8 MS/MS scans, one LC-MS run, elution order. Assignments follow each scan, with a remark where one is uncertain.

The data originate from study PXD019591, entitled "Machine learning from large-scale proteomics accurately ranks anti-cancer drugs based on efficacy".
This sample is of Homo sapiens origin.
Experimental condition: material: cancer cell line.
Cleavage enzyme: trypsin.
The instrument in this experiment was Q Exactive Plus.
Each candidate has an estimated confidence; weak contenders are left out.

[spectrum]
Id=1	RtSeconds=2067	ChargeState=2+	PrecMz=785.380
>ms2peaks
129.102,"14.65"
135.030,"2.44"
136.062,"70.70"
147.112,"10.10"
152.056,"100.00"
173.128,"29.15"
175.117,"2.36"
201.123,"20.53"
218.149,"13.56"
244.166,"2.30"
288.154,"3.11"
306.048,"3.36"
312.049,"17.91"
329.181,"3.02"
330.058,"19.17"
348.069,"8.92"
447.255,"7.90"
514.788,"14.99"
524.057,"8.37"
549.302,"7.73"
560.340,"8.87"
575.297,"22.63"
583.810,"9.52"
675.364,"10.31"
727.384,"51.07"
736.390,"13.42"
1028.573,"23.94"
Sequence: SISSS(ph)PQKDLTQAK
Estimated probability: 95%
Elemental formula: C62H109N18O27P
Species: Homo sapiens
Observed mass: 1568.745 Da
Order not shown by the fragments: S1-I2, S4-S5, P6-K8, T11-Q12
Annotated peaks: 173.128 = a2, 1028.573 = y9, 201.123 = b2, 514.788 = y9^2, 129.102 = y1-H2O, 218.149 = y2, 736.390 = p-H3PO4^2, 675.364 = y6, 147.112 = y1, 560.340 = y5, 447.255 = y4, 549.302 = y10-H3PO4^2, 288.154 = b3, 329.181 = y3-NH3

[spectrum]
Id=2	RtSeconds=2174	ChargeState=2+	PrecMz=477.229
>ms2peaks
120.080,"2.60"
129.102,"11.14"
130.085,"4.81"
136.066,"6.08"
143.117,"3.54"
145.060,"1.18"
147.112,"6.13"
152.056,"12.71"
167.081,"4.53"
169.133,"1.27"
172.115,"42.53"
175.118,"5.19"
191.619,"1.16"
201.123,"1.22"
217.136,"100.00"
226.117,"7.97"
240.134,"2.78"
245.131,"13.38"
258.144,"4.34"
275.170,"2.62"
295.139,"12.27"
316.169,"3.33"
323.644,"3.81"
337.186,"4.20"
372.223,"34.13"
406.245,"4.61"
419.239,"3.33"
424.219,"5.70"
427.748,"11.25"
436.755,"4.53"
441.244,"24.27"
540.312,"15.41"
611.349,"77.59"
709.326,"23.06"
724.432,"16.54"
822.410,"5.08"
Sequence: MIAVS(ph)PQK
Estimated probability: 99%
Elemental formula: C38H69N10O14PS
Species: Homo sapiens
Observed mass: 952.443 Da
Order not shown by the fragments: V4-S5
Annotated peaks: 217.136 = a2, 611.349 = y6-H3PO4, 372.223 = y3, 441.244 = y4-H3PO4, 709.326 = y6, 724.432 = y7-H3PO4, 540.312 = y5-H3PO4, 245.131 = b2, 129.102 = y1-H2O, 226.117 = int PQ, 147.112 = y1, 822.410 = y7, 130.085 = y1-NH3, 258.144 = y2-NH3, 316.169 = b3, 275.170 = y2

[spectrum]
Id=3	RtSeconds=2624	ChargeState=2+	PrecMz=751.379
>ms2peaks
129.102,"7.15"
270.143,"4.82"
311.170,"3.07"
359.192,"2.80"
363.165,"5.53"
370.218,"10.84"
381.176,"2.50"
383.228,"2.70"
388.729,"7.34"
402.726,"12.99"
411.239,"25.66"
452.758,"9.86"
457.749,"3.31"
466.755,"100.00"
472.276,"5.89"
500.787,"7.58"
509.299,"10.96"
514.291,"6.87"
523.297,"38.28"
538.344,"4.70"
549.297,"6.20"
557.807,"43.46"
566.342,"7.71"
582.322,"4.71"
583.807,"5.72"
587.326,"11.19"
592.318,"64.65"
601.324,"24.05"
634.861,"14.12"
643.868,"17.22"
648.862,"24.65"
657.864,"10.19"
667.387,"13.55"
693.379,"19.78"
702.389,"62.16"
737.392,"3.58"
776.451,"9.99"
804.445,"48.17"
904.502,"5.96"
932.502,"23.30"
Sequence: GGVRPVTHQLS(ph)SLA
Estimated probability: 90%
Other possibilities: GGVRPVTHQLSS(ph)LA (10%)
The peaks do not settle the modification site.
Elemental formula: C61H105N20O22P
Species: Homo sapiens
Observed mass: 1500.743 Da
Order not shown by the fragments: G1-R4, P5-V6, S11-A14
Annotated peaks, assuming the first: 466.755 = b9^2, 702.389 = p-H3PO4^2, 804.445 = b8, 557.807 = b11-H3PO4^2, 523.297 = b10^2, 601.324 = b12-H3PO4^2, 932.502 = b9, 667.387 = b7, 402.726 = b8^2, 370.218 = b4, 657.864 = b13-H3PO4^2, 776.451 = a8, 566.342 = b6, 514.291 = b10-H2O^2, 472.276 = y5-H3PO4, 538.344 = a6, 737.392 = y7-H3PO4, 457.749 = b9-H2O^2, 359.192 = y4-H3PO4

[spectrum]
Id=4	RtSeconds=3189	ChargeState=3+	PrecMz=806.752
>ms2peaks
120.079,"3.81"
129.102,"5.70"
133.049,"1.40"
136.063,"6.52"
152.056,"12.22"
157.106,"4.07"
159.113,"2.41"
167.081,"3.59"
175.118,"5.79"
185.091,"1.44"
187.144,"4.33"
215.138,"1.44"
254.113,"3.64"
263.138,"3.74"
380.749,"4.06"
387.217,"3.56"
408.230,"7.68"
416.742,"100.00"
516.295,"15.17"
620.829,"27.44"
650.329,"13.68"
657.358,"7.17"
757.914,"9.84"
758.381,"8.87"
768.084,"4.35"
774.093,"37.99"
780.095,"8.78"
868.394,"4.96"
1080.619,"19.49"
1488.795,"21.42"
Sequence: RPLPRPDPQGGS(ph)PGLRPPISPF
Estimated probability: 60%
Other possibilities: anything else (40%)
Observed mass: 2417.234 Da
Annotated peaks: 416.742 = b7^2, 774.093 = p-H3PO4^3, 620.829 = b12-H3PO4^2, 1488.795 = y15-H3PO4, 1080.619 = y10, 408.230 = b7-NH3^2, 657.358 = y6, 175.118 = b3-H2O^2, 120.079 = F immonium, 263.138 = y2, 167.081 = int SP-H2O, 185.091 = int SP

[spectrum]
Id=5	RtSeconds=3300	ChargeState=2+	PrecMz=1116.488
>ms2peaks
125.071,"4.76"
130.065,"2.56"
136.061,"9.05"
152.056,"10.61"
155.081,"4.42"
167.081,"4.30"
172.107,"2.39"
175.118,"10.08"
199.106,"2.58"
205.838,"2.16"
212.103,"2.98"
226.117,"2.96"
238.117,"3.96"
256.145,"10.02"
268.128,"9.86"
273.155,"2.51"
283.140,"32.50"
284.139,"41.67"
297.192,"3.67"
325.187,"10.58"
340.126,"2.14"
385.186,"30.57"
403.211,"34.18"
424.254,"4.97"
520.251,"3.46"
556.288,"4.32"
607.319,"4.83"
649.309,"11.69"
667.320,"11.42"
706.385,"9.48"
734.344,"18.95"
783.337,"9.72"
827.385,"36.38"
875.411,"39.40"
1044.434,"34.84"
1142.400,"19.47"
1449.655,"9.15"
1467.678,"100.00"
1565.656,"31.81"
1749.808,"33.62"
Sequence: PWTPGQPGGLVGC(cam)PGSGGS(ph)PMR
Estimated probability: 75%
Other possibilities: PWTPGQPGGLVGC(cam)PGS(ph)GGSPMR (10%)
The peaks do not settle the modification site.
Species: Homo sapiens
Observed mass: 2230.961 Da
Annotated peaks, assuming the first: 1467.678 = y16-H3PO4, 284.139 = b2, 875.411 = y19-H3PO4^2, 827.385 = y9-H3PO4, 1044.434 = y11-H3PO4, 403.211 = y3, 1749.808 = y19-H3PO4, 283.140 = int PGQ, 1565.656 = y16, 385.186 = b3, 1142.400 = y11, 734.344 = y16-H3PO4^2, 649.309 = b6-H2O, 667.320 = b6, 325.187 = int PGGL, 175.118 = y1, 256.145 = a2, 783.337 = y16^2, 424.254 = int PGGLV, 155.081 = int PG, 212.103 = int PGG, 226.117 = int QP, 199.106 = int TP

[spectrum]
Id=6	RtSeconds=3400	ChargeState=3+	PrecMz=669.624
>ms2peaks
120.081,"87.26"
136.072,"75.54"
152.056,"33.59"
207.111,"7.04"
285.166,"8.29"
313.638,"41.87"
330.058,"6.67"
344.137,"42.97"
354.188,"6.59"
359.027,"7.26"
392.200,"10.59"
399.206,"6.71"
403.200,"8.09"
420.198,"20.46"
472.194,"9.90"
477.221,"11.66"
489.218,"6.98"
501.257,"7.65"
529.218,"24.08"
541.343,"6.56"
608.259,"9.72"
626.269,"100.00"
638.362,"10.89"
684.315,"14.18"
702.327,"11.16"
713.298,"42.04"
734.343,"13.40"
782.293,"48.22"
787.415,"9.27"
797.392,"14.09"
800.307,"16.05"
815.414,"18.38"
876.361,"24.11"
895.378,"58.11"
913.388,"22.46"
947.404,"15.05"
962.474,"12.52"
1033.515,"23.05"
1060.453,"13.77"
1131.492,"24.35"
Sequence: RQS(ph)FGGSLFAYSPGGAHGM
Estimated probability: 98%
Elemental formula: C85H124N25O28PS
Species: Homo sapiens
Observed mass: 2005.850 Da
Order not shown by the fragments: R1-Q2, S3-S7, G15-A16, H17-M19
Annotated peaks: 626.269 = y7, 120.081 = F immonium, 895.378 = b8-H2O, 782.293 = b7-H2O, 344.137 = y3, 713.298 = y8, 313.638 = y7^2, 1131.492 = b10, 876.361 = y9, 529.218 = y6, 1033.515 = b10-H3PO4, 913.388 = b8, 420.198 = int PGGAH, 815.414 = b8-H3PO4, 800.307 = b7, 947.404 = y10, 1060.453 = b9, 962.474 = b9-H3PO4, 477.221 = int PGGAHG, 702.327 = b7-H3PO4, 472.194 = y5, 285.166 = b2, 501.257 = b4-H3PO4, 354.188 = b3-H3PO4

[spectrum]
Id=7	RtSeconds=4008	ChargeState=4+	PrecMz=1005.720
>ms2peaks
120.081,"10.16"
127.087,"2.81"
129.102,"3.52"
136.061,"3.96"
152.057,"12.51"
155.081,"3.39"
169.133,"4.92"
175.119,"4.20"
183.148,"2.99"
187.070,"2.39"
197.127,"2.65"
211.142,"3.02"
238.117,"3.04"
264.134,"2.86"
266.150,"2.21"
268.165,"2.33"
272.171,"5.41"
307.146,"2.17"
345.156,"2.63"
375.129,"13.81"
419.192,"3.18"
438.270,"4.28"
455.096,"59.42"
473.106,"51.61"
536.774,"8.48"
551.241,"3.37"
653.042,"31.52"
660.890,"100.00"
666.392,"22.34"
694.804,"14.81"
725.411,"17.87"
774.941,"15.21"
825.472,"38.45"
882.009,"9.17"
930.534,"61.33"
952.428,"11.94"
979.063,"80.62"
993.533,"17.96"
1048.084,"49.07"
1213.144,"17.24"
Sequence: GPLS(ph)QN(deam)GS(ph)FGPSPVSGGEC(cam)SPPLTVEPPVRPLSATLNR
Estimated probability: 60%
Other possibilities: GPLSQNGSFGPS(ph)PVSGGEC(cam)S(ph)PPLTVEPPVRPLSATLNR picked at isotope +1 (5%); anything else (35%)
Observed mass: 4018.851 Da
Annotated peaks, assuming the first: 660.890 = y12^2, 979.063 = y18^2, 930.534 = y17^2, 825.472 = y15^2, 653.042 = y18^3, 725.411 = y13^2, 774.941 = y14^2, 120.081 = F immonium, 882.009 = y16^2, 169.133 = int PV-CO, 175.119 = y1, 155.081 = b2, 211.142 = int PL, 183.148 = int PL-CO, 127.087 = a2, 197.127 = int PV, 187.070 = int GE, 268.165 = b3

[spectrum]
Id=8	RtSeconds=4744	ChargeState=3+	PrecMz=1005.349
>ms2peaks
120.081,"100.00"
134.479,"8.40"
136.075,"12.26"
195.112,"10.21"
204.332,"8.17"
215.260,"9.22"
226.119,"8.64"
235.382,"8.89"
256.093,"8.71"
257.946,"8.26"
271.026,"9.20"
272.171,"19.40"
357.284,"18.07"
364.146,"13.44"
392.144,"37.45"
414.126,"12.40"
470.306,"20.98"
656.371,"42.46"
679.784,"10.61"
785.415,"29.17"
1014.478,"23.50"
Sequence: S(ph)DFVESEAEES(ph)EEEY(ph)NDEGEVVPR
Estimated probability: 15%
Other possibilities: S(ph)DFVES(ph)EAEESEEEY(ph)NDEGEVVPR (15%); SDFVES(ph)EAEES(ph)EEEY(ph)NDEGEVVPR (15%); S(ph)DFVES(ph)EAEES(ph)EEEYNDEGEVVPR (10%); anything else (45%)
The peaks do not settle the modification site.
Observed mass: 3013.025 Da
Annotated peaks, assuming the first: 120.081 = F immonium, 656.371 = y6, 785.415 = y7, 1014.478 = y9, 470.306 = y4, 272.171 = y2, 136.075 = Y immonium